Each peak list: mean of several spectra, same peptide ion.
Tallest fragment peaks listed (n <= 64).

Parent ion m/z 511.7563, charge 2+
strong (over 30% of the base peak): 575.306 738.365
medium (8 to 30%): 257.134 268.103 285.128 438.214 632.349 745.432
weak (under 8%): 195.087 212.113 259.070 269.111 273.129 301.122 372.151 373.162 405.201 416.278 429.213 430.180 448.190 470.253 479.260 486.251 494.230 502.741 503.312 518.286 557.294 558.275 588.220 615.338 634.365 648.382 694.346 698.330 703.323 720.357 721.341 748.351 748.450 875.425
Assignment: FHYGLTER (0.99)
Elemental formula: C47H67N13O13
Share of listed intensity explained: 73%
Bond coverage: 5 of 7
Protein match: Small ribosomal subunit protein uS4c (rps4, P02355)
Residues: 56-63
Fragment assignments:
a2	257.134
int HY-CO	273.129
b2	285.128
int HY	301.122
y3	405.201
y7-H2O++	429.213
b3-H2O	430.180
y7++	438.214
b3	448.190
precursor-H2O++	502.741
y4	518.286
y5-H2O	557.294
y5-NH3	558.275
y5	575.306
y6-H2O	720.357
y6-NH3	721.341
y6	738.365
y7	875.425

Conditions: Sample: Zea mays. Fragmentation was done with CID.